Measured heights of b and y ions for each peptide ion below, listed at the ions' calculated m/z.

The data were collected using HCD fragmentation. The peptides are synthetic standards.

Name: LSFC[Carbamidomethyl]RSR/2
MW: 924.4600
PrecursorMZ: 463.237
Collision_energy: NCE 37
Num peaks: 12
175.12 74 y1
201.12 39 b2
262.15 35 y2
289.65 13 y4++
363.18 41 y5++
406.70 100 y6++
508.22 2 b4
578.28 13 y4
664.32 17 b5
725.35 13 y5
751.36 13 b6
812.38 15 y6

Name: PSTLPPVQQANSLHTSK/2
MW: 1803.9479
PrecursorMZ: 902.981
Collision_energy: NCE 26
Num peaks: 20
185.09 1 b2
286.14 13 b3
335.19 2 y3
399.22 18 b4
472.25 2 y4
496.28 4 b5
655.35 1 y12++
692.40 2 b7
703.87 100 y13++
760.41 8 y14++
786.41 2 y7
820.46 2 b8
829.93 1 b16++
854.45 1 y16++
857.45 2 y8
985.51 2 y9
1113.56 3 y10
1309.69 11 y12
1406.74 71 y13
1470.77 2 b14

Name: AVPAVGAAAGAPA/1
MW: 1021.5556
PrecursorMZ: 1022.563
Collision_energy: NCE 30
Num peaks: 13
187.11 24 y2
258.14 46 y3
268.17 100 b3
315.17 16 y4
339.20 64 b4
438.27 26 b5
495.29 15 b6
566.33 61 b7
637.37 66 b8
708.40 33 b9
765.43 57 b10
836.46 41 b11
852.46 45 y11

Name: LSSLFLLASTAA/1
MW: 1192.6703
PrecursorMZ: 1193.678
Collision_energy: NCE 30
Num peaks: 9
201.12 14 b2
288.16 27 b3
349.17 6 y4
401.24 18 b4
533.29 6 y6
548.31 92 b5
661.39 100 b6
774.48 35 b7
845.51 29 b8

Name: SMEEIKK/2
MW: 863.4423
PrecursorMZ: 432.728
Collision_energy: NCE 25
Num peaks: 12
147.11 12 y1
219.08 26 b2
275.21 9 y2
323.69 2 y5++
348.12 4 b3
388.29 8 y3
389.21 19 y6++
477.16 8 b4
517.33 15 y4
590.25 4 b5
646.38 100 y5
777.42 8 y6

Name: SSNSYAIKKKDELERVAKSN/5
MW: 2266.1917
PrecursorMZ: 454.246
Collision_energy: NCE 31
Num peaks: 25
175.07 35 b2
289.11 6 b3
337.70 32 y6++
376.15 3 b4
402.22 16 y7++
430.23 11 y11+++
451.23 34 b12+++
458.76 16 y8++
472.93 11 y12+++
490.26 3 b9++
515.63 38 y13+++
523.29 19 y9++
553.32 41 y14+++
577.00 100 y15+++
580.80 32 y10++
631.36 66 y16+++
644.85 33 y11++
660.37 78 y17+++
674.39 28 y6
698.38 10 y18+++
708.89 25 y12++
772.94 16 y13++
803.44 14 y7
829.48 6 y14++
916.52 4 y8

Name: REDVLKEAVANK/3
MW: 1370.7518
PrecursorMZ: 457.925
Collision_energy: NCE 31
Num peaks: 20
147.11 19 y1
261.16 20 y2
332.19 24 y3
380.22 14 y7++
401.18 59 b3
431.26 15 y4
435.74 24 b7++
436.76 4 y8++
471.26 22 b8++
486.30 5 y9++
500.25 74 b4
502.30 31 y5
520.79 5 b9++
556.31 5 b10++
613.33 100 b5
631.34 48 y6
741.43 17 b6
759.44 16 y7
870.47 3 b7
941.51 3 b8

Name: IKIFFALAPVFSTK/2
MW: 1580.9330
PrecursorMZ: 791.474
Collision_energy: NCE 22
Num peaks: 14
242.19 75 b2
355.27 50 b3
649.41 50 b5
678.38 75 y6
720.44 50 b6
734.93 25 y13++
749.42 100 y7
833.53 50 b7
862.50 50 y8
904.57 50 b8
933.54 75 y9
1080.61 50 y10
1227.68 100 y11
1340.76 75 y12

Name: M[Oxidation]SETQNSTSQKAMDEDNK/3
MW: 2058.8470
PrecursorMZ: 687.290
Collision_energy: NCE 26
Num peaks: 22
235.07 37 b2
261.16 34 y2
364.12 17 b3
376.18 7 y3
465.16 9 b4
475.72 8 y8++
505.23 16 y4
583.26 12 y10++
620.25 8 y5
633.79 12 y11++
655.29 4 b12++
677.30 12 y12++
734.32 45 y13++
751.29 10 y6
778.32 5 b14++
798.35 23 y14++
822.33 22 y7
848.88 100 y15++
913.40 66 y16++
950.42 8 y8
956.91 37 y17++
1165.52 4 y10

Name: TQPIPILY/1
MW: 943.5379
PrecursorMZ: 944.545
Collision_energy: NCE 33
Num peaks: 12
182.08 2 y1
230.11 100 b2
295.17 37 y2
327.17 36 b3
408.25 3 y3
440.25 19 b4
505.30 91 y4
537.30 2 b5
618.39 3 y5
650.39 3 b6
715.44 14 y6
763.47 2 b7

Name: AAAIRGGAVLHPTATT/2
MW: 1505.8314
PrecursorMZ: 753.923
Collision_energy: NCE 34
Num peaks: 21
120.07 1 y1
143.08 3 b2
214.12 5 b3
221.11 7 y2
292.15 4 y3
327.20 2 b4
384.23 3 b9++
393.20 3 y4
483.30 6 b5
490.25 44 y5
509.30 36 b11++
557.83 5 b12++
608.35 15 b13++
627.31 5 y6
643.87 10 b14++
668.38 6 b8
694.39 6 b15++
767.45 24 b9
880.54 82 b10
1017.60 100 b11
1024.54 1 y11